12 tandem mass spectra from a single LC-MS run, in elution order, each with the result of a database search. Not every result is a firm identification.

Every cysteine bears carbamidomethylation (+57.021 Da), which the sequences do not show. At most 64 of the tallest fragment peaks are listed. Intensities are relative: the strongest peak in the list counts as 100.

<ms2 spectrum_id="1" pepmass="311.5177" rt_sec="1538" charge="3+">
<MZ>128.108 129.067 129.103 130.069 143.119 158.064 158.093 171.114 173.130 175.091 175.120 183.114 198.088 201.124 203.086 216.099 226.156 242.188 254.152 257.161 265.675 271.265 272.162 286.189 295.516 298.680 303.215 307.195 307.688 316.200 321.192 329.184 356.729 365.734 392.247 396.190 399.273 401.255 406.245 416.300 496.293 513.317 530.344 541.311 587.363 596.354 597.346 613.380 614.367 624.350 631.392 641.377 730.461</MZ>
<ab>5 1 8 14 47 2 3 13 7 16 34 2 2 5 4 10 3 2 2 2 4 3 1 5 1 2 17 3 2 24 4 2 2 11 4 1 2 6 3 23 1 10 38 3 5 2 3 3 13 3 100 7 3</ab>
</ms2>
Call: MAVTNLKR, 99%
Modified residues: none
Monoisotopic mass: 931.5273 Da
Precursor error: +4.2 ppm
Share of listed intensity explained: 86%
Observed mass: 931.531 Da
Fragment matches: 143.119 -> AV-28 internal; 158.093 -> y1-17; 171.114 -> AV internal; 173.130 -> VT-28 internal; 175.091 -> a2; 175.120 -> y1; 183.114 -> VT-18 internal; 198.088 -> TN-18 internal; 201.124 -> VT internal; 203.086 -> b2; 216.099 -> TN internal; 242.188 -> LK internal; 254.152 -> AVT-18 internal; 257.161 -> y4-17(2+); 265.675 -> y4(2+); 272.162 -> AVT internal; 286.189 -> y2-17; 303.215 -> y2; 307.195 -> y5-18(2+); 307.688 -> y5-17(2+); 316.200 -> y5(2+); 329.184 -> TNL internal; 356.729 -> y6-18(2+); 365.734 -> y6(2+); 392.247 -> y7-18(2+); 399.273 -> y3-17; 401.255 -> y7(2+); 416.300 -> y3; 513.317 -> y4-17; 530.344 -> y4; 613.380 -> y5-18; 614.367 -> y5-17; 631.392 -> y5; 730.461 -> y6

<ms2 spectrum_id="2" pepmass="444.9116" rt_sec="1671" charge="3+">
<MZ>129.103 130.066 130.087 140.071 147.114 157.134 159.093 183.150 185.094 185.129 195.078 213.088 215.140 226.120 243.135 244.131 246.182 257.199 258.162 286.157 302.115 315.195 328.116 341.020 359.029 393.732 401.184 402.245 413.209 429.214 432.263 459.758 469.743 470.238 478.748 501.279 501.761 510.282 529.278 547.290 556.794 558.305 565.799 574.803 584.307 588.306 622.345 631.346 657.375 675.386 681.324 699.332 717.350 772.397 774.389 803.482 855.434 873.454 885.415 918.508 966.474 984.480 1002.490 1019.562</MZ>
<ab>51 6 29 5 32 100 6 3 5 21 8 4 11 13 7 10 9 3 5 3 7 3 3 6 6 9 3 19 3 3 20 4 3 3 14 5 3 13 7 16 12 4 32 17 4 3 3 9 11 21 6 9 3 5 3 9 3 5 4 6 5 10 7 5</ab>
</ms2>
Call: ALETDKKDWVK, 99%
Modified residues: none
Monoisotopic mass: 1331.7085 Da
Precursor error: +3.3 ppm
Share of listed intensity explained: 75%
Observed mass: 1331.713 Da
Fragment matches: 129.103 -> y1-18; 130.087 -> y1-17; 147.114 -> y1; 157.134 -> a2; 159.093 -> immonium W; 185.129 -> b2; 215.140 -> LE-28 internal; 243.135 -> LE internal; 244.131 -> DK internal; 246.182 -> y2; 257.199 -> KK internal; 258.162 -> WV-28 internal; 286.157 -> WV internal; 302.115 -> DW internal; 393.732 -> y6-17(2+); 401.184 -> DWV internal; 402.245 -> y6(2+); 432.263 -> y3; 459.758 -> y7(2+); 501.279 -> y8-18(2+); 510.282 -> y8(2+); 529.278 -> y4-18; 547.290 -> y4; 558.305 -> KKDW internal; 565.799 -> y9-18(2+); 574.803 -> y9(2+); 622.345 -> y10-18(2+); 631.346 -> y10(2+); 657.375 -> y5-18; 675.386 -> y5; 803.482 -> y6; 918.508 -> y7; 1019.562 -> y8

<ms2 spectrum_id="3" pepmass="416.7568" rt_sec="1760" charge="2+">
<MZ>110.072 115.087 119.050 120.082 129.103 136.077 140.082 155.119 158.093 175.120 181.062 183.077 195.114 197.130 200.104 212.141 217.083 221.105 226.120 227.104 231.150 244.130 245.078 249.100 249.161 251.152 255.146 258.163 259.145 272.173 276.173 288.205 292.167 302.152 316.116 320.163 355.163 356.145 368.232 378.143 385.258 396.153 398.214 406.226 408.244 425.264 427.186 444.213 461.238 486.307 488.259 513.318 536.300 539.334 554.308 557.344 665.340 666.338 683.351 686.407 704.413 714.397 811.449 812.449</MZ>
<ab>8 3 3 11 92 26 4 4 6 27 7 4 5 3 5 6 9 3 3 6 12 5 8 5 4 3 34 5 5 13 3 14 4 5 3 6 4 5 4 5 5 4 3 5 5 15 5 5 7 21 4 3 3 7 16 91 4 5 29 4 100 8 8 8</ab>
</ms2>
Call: KFATLPR, 99%
Modified residues: none
Monoisotopic mass: 831.4967 Da
Precursor error: +2.8 ppm
Share of listed intensity explained: 47%
Observed mass: 831.499 Da
Fragment matches: 120.082 -> immonium F; 158.093 -> y1-17; 175.120 -> y1; 255.146 -> y2-17; 258.163 -> b2-18; 259.145 -> b2-17; 272.173 -> y2; 276.173 -> b2; 302.152 -> FAT-18 internal; 320.163 -> FAT internal; 368.232 -> y3-17; 385.258 -> y3; 408.244 -> prec-17(2+); 486.307 -> y4; 539.334 -> y5-18; 557.344 -> y5; 686.407 -> y6-18; 704.413 -> y6
Likely interfering peptide: KDEAQLYKEEHLR, 4+, precursor 415.47. Ions: 244.130 -> b2; 288.205 -> y2; 425.264 -> y3; 444.213 -> b4; 554.308 -> y4; 683.351 -> y5; 811.449 -> y6

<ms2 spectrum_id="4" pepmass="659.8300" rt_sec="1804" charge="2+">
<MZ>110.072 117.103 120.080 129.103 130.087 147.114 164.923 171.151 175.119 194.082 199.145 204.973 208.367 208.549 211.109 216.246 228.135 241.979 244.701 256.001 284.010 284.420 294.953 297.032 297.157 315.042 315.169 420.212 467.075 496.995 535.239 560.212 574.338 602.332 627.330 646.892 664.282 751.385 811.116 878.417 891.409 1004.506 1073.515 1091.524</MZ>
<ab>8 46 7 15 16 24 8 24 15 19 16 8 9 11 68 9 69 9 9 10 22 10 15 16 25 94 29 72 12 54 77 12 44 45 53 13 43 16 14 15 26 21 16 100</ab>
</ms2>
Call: VQSLNIEN[Deamidated]GSEK, 99%
Modified residues: deamidation on N8
Monoisotopic mass: 1317.6412 Da
Precursor error: +3.2 ppm
Share of listed intensity explained: 47%
Observed mass: 1317.645 Da
Fragment matches: 129.103 -> y1-18; 130.087 -> y1-17; 147.114 -> y1; 211.109 -> b2-17; 228.135 -> b2; 297.157 -> b3-18; 315.169 -> b3; 420.212 -> y4; 535.239 -> y5; 664.282 -> y6; 891.409 -> y8; 1073.515 -> y10-18; 1091.524 -> y10

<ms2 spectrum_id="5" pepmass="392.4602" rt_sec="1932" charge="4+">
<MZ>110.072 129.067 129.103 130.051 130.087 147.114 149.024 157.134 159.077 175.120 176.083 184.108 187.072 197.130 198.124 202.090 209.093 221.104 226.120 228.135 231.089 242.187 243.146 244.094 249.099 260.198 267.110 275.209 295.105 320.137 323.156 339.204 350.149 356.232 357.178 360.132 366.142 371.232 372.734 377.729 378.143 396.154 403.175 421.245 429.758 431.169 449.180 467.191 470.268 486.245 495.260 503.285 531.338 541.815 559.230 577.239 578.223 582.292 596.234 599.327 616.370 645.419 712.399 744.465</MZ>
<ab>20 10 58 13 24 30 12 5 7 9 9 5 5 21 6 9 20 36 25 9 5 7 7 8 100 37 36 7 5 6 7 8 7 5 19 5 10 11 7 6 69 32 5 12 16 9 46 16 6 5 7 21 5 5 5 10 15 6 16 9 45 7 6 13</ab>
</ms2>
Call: EHEAEINKLNELK, 99%
Modified residues: none
Monoisotopic mass: 1565.8049 Da
Precursor error: +4.3 ppm
Share of listed intensity explained: 67%
Observed mass: 1565.812 Da
Fragment matches: 110.072 -> immonium H; 129.103 -> y1-18; 130.087 -> y1-17; 147.114 -> y1; 228.135 -> IN internal; 242.187 -> y2-18; 243.146 -> NK internal; 244.094 -> NE internal; 249.099 -> b2-18; 260.198 -> y2; 267.110 -> b2; 356.232 -> INK internal; 357.178 -> EIN internal; 371.232 -> y3-18; 372.734 -> y6(2+); 378.143 -> b3-18; 396.154 -> b3; 403.175 -> b7-18(2+); 421.245 -> y7-17(2+); 429.758 -> y7(2+); 449.180 -> b4-18; 467.191 -> b4; 503.285 -> y4; 541.815 -> y9-18(2+); 578.223 -> b5-18; 596.234 -> b5; 616.370 -> y5; 744.465 -> y6

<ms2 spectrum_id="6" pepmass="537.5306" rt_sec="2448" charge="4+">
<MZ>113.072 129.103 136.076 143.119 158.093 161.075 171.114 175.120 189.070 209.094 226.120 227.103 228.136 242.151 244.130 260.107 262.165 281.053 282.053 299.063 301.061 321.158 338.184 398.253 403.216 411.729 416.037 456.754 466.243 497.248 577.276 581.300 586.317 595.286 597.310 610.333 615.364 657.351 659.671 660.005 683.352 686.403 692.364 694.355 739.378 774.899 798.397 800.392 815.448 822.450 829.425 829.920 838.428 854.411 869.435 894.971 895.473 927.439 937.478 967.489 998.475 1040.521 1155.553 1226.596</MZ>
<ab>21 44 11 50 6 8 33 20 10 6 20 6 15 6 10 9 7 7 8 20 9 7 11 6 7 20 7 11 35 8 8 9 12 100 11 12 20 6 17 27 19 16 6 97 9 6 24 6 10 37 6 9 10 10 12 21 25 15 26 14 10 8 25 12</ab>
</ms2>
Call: VAGMLQ[Deamidated]RPDQLDKVEQYR, 55%; VAGMLQRPDQ[Deamidated]LDKVEQYR, 40%
Too few site-determining ions to place the modification firmly.
Observed mass: 2146.093 Da
Fragment matches, taking the likeliest candidate: 136.076 -> immonium Y; 143.119 -> a2; 158.093 -> y1-17; 161.075 -> GM-28 internal; 171.114 -> b2; 175.120 -> y1; 189.070 -> GM internal; 228.136 -> b3; 242.151 -> QL internal; 244.130 -> DK internal; 260.107 -> AGM internal; 321.158 -> y2-17; 338.184 -> y2; 403.216 -> y6-17(2+); 411.729 -> y6(2+); 466.243 -> y3; 497.248 -> RPDQ internal; 577.276 -> y4-18; 581.300 -> y9-17(2+); 595.286 -> y4; 597.310 -> b11-17(2+); 659.671 -> y16(3+); 660.005 -> y16(3+) isotope; 683.352 -> y17(3+); 694.355 -> y5; 822.450 -> y6; 829.425 -> y13-18(2+); 829.920 -> y13-17(2+); 838.428 -> y13(2+); 894.971 -> y14(2+); 895.473 -> y14(2+) isotope; 937.478 -> y7

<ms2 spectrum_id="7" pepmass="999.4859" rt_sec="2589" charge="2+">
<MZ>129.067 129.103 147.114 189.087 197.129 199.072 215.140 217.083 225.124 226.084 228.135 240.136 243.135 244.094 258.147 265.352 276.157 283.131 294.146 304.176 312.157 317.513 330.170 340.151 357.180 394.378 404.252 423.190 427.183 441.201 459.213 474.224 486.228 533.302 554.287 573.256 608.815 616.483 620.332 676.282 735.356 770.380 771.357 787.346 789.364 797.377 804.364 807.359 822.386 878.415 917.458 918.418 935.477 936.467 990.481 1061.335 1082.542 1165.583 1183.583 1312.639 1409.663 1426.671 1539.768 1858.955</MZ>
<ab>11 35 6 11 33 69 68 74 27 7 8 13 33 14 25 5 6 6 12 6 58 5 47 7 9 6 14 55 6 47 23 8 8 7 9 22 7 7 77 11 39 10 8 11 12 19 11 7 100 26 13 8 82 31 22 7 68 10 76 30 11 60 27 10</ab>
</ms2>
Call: EISELNETFLSDSEKEK, 99%
Modified residues: none
Monoisotopic mass: 1996.9477 Da
Precursor error: +4.8 ppm
Share of listed intensity explained: 80%
Observed mass: 1996.957 Da
Fragment matches: 129.103 -> y1-18; 147.114 -> y1; 189.087 -> SE-28 internal; 199.072 -> SE-18 internal; 215.140 -> a2; 217.083 -> SE internal; 225.124 -> b2-18; 226.084 -> NE-18 internal; 228.135 -> LN internal; 243.135 -> b2; 244.094 -> NE internal; 258.147 -> y2-18; 276.157 -> y2; 312.157 -> b3-18; 330.170 -> b3; 357.180 -> ELN internal; 404.252 -> y3; 441.201 -> b4-18; 459.213 -> b4; 474.224 -> SEKE internal; 533.302 -> y4; 554.287 -> b5-18; 620.332 -> y5; 735.356 -> y6; 770.380 -> y13(2+); 797.377 -> b7-18; 804.364 -> y7-18; 822.386 -> y7; 878.415 -> y15(2+); 917.458 -> y8-18; 935.477 -> y8; 990.481 -> prec-18(2+); 1082.542 -> y9; 1165.583 -> y10-18; 1183.583 -> y10; 1312.639 -> y11; 1409.663 -> y12-17; 1426.671 -> y12; 1539.768 -> y13

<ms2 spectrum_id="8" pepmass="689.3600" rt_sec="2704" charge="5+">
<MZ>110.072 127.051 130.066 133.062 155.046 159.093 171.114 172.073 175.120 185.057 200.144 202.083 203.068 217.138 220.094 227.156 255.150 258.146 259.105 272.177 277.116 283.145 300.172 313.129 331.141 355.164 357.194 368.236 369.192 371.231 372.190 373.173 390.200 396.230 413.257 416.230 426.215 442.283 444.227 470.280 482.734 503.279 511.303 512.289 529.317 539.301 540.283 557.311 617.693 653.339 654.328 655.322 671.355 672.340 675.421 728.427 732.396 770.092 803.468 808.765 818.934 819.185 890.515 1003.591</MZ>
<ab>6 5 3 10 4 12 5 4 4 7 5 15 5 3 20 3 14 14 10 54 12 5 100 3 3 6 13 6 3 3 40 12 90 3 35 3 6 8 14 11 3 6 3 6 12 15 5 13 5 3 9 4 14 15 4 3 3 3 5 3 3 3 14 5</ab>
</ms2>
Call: GNPGLHSPM[Oxidation]LDLDNDTRPSVLGHLSQTASLKR, 90%
Modified residues: oxidation on M9
Monoisotopic mass: 3441.7423 Da
Precursor error: +6.2 ppm
Share of listed intensity explained: 8%
Observed mass: 3441.764 Da
Fragment matches: 110.072 -> immonium H; 155.046 -> b2-17; 172.073 -> b2; 175.120 -> y1; 200.144 -> y3-17(2+); 617.693 -> y17(3+); 675.421 -> y6; 732.396 -> y20(3+); 770.092 -> y21(3+); 803.468 -> y7; 890.515 -> y8; 1003.591 -> y9

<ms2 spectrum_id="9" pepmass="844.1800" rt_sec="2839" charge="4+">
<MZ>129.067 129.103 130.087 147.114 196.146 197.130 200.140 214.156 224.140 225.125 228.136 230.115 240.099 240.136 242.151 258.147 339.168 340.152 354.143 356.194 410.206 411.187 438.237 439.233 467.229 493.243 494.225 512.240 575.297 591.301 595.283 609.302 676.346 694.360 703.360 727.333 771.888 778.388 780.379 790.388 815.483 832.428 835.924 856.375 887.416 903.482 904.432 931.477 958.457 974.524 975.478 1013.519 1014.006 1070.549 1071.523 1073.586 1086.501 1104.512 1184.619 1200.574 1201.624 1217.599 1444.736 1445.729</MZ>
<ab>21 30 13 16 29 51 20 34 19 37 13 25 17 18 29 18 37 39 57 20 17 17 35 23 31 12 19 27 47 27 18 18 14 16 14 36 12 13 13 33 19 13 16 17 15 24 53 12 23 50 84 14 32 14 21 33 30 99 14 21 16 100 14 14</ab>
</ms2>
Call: QLDATTDEKKETVTQLQNIIEANSQHYQK, 90%
Modified residues: none
Monoisotopic mass: 3372.6797 Da
Precursor error: +3.3 ppm
Share of listed intensity explained: 65%
Observed mass: 3372.691 Da
Fragment matches: 129.103 -> y1-18; 130.087 -> y1-17; 147.114 -> y1; 200.140 -> NI-28 internal; 214.156 -> a2; 224.140 -> b2-18; 225.125 -> b2-17; 228.136 -> NI internal; 230.115 -> TQ internal; 242.151 -> b2; 258.147 -> y2-17; 339.168 -> b3-18; 340.152 -> b3-17; 356.194 -> LQN internal; 410.206 -> b4-18; 411.187 -> b4-17; 438.237 -> y3; 512.240 -> b5-17; 575.297 -> y4; 609.302 -> y10(2+); 703.360 -> y5; 727.333 -> b7-18; 771.888 -> b14-18(2+); 778.388 -> y13-17(2+); 790.388 -> y6; 835.924 -> b15-18(2+); 856.375 -> b8-18; 904.432 -> y7; 975.478 -> y8; 1013.519 -> b18-18(2+); 1014.006 -> b18-17(2+); 1070.549 -> b19-17(2+); 1086.501 -> y9-18; 1104.512 -> y9; 1200.574 -> y10-17; 1217.599 -> y10; 1444.736 -> y12; 1445.729 -> y12 isotope
Likely interfering peptide: EQNLQVAAQISEDLK, 2+, precursor 843.44. Ions: 591.301 -> y5; 903.482 -> y8; 974.524 -> y9; 1073.586 -> y10

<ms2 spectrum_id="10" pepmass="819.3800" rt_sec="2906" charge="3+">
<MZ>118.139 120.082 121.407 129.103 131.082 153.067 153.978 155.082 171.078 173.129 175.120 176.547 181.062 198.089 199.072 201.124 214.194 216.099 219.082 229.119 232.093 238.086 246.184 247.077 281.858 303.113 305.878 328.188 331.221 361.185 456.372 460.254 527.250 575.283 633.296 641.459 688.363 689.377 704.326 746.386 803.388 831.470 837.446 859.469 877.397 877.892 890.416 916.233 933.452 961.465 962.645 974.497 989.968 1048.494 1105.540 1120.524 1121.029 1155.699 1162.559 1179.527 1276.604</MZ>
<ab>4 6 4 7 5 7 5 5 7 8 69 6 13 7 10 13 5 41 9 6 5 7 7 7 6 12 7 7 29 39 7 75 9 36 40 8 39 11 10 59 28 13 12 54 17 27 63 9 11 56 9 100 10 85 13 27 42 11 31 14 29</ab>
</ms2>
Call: RSQSSSLLDMGNMSASDLDVADR via the M+1 peak, 90%
Modified residues: none
Monoisotopic mass: 2454.1115 Da
Share of listed intensity explained: 73%
Observed mass: 2455.118 Da (M+1 peak)
Fragment matches: 173.129 -> SL-28 internal; 175.120 -> y1; 198.089 -> SQ-18 internal; 201.124 -> SL internal; 216.099 -> SQ internal; 219.082 -> MS internal; 229.119 -> LD internal; 247.077 -> DM internal; 303.113 -> MGN internal; 328.188 -> LDV internal; 361.185 -> y3; 460.254 -> y4; 575.283 -> y5; 633.296 -> b6; 688.363 -> y6; 704.326 -> b13(2+); 746.386 -> b7; 803.388 -> y7; 831.470 -> a8; 859.469 -> b8; 890.416 -> y8; 961.465 -> y9; 974.497 -> b9; 1048.494 -> y10; 1105.540 -> b10; 1162.559 -> b11; 1179.527 -> y11; 1276.604 -> b12

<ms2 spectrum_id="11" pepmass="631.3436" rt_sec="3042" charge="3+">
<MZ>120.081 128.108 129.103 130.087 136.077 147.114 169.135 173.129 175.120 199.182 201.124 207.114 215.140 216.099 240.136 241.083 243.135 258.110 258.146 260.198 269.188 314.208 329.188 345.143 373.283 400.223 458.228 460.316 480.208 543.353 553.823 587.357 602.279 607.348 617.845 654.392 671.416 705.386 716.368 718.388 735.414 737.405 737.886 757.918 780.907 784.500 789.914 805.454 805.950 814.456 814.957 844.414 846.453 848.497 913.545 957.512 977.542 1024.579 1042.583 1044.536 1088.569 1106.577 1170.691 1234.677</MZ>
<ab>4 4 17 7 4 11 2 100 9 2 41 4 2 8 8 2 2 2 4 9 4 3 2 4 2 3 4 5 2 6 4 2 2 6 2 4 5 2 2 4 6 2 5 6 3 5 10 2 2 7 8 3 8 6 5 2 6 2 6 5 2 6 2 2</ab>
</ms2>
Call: SLLSQEKEELQM[Oxidation]SLLK, 99%
Modified residues: oxidation on M12
Monoisotopic mass: 1890.9972 Da
Precursor error: +6.2 ppm
Share of listed intensity explained: 82%
Observed mass: 1891.009 Da
Fragment matches: 129.103 -> y1-18; 130.087 -> y1-17; 147.114 -> y1; 173.129 -> a2; 201.124 -> b2; 215.140 -> EL-28 internal; 216.099 -> SQ internal; 240.136 -> EK-18 internal; 243.135 -> EL internal; 258.110 -> QE internal; 258.146 -> EK internal; 260.198 -> y2; 314.208 -> b3; 345.143 -> SQE internal; 373.283 -> y3; 458.228 -> LSQE internal; 460.316 -> y4; 543.353 -> y5-64; 607.348 -> y5; 617.845 -> y10(2+); 671.416 -> y6-64; 718.388 -> y6-17; 735.414 -> y6; 737.886 -> y12-17(2+); 780.907 -> y13-18(2+); 784.500 -> y7-64; 789.914 -> y13(2+); 814.456 -> y14-64(2+); 814.957 -> y14-64(2+) isotope; 846.453 -> y14(2+); 848.497 -> y7; 913.545 -> y8-64; 977.542 -> y8; 1042.583 -> y9-64; 1044.536 -> b9; 1088.569 -> y9-18; 1106.577 -> y9; 1234.677 -> y10

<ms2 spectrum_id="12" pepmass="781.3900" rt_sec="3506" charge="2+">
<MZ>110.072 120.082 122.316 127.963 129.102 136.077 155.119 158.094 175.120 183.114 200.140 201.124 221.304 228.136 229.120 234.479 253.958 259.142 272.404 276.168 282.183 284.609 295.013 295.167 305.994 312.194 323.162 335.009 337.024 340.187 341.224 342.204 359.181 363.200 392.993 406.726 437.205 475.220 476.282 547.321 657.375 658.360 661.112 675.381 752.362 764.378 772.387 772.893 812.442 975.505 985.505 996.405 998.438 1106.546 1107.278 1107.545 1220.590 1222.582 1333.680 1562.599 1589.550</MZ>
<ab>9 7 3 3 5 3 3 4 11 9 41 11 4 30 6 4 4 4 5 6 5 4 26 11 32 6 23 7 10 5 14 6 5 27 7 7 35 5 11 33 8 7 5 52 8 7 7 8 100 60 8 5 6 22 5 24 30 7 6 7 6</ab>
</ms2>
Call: N[Deamidated]LLNMYHQALSTR, 80%; NLLNMYHQALSTR via the M+1 peak, 10%
A deamidated peptide is hard to tell from a heavier isotope of the unmodified one.
Observed mass: 1560.765 Da
Fragment matches, taking the likeliest candidate: 110.072 -> immonium H; 136.077 -> immonium Y; 158.094 -> y1-17; 175.120 -> y1; 200.140 -> LN-28 internal; 201.124 -> a2; 228.136 -> LN internal; 229.120 -> b2; 259.142 -> y2-17; 276.168 -> y2; 342.204 -> b3; 363.200 -> y3; 406.726 -> y7(2+); 476.282 -> y4; 547.321 -> y5; 657.375 -> y6-18; 658.360 -> y6-17; 675.381 -> y6; 772.387 -> prec-18(2+); 772.893 -> prec-18(2+) isotope; 812.442 -> y7; 975.505 -> y8; 998.438 -> b8-17; 1106.546 -> y9; 1107.545 -> y9 isotope; 1220.590 -> y10; 1333.680 -> y11

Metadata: The sample was prepared from Homo sapiens. Digestion of the proteins employed trypsin. Fragmentation = HCD.